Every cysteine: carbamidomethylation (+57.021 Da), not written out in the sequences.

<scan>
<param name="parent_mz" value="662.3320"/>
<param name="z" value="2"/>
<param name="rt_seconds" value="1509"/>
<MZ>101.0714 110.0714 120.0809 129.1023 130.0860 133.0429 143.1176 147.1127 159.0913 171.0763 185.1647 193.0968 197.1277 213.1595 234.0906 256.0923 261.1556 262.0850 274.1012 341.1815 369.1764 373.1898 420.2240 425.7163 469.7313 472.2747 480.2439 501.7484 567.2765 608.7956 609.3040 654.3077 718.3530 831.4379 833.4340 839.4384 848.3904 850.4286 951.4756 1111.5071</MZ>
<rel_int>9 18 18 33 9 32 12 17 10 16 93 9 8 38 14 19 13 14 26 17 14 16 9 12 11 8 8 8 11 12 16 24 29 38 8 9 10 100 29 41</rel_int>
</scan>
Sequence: VICTPVSSGFEK (prob. 99%)
PTMs: only the fixed ones
Chemical formula: C58H94N14O19S
Calculated monoisotopic mass: 1322.6540 Da
Precursor mass error: -3.5 ppm
Cleavages seen: 7 of 11
Source protein: Gem-associated protein 5 (GEMIN5, Q8TEQ6)
Residues: 804-815
Order not fixed by the main ion series: V1-I2, P5-V6, G9-E11
Fragment matches: immonium F at 120.0809, y1-H2O at 129.1023, y1-NH3 at 130.0860, immonium C(cam) at 133.0429, y1 at 147.1127, a2 at 185.1647, internal PV at 197.1277, b2 at 213.1595, internal CT-CO at 234.0906, internal CT at 262.0850, b3 at 373.1898, y8++ at 425.7163, y4 at 480.2439, y5 at 567.2765, y6 at 654.3077, y8 at 850.4286, y9 at 951.4756, y10 at 1111.5071

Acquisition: Sample: Homo sapiens. Sample details: run type: fraction series; strain: MHCC97H; material: cells; health: hepatocellular carcinoma; method: Q Exactive, data-dependent LC-MS/MS; fraction: fraction 7. Method used for fragmentation: HCD.